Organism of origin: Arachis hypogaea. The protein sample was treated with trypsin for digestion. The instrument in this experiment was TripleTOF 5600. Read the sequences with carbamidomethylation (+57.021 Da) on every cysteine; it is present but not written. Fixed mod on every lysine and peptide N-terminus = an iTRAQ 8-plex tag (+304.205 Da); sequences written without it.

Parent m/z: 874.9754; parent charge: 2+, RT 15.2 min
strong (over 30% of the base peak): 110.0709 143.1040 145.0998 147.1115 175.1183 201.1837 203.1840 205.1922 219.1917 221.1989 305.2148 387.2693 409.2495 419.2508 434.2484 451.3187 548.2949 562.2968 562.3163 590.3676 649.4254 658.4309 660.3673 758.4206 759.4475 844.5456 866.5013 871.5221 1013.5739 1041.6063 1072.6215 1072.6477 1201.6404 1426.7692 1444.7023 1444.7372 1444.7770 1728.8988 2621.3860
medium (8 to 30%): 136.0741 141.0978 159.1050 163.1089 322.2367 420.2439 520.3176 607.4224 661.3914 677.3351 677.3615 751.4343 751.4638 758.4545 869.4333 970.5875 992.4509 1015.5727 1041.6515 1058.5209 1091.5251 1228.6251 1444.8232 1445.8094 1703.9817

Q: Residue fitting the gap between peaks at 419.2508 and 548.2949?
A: The gap comes to 129.0441. The residue that fits is glutamate (E), residue mass 129.0426.

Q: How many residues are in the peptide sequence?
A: 14 residues long.

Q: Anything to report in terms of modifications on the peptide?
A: No modification to report.

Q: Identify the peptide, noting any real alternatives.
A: NEEGGNSVATVVLR (very strong)

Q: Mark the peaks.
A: 175.1183 is y1 | 387.2693 is y3 | 419.2508 is b1 | 548.2949 is b2 | 658.4309 is y6 | 677.3351 is b3 | 992.4509 is b7 | 1015.5727 is y10 | 1072.6215 is y11 | 1091.5251 is b8 | 1201.6404 is y12 | 1444.7372 is b12-17

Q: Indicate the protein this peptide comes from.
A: CCT-theta (Ahy_A10g046958, A0A445B155), residues 369 to 382.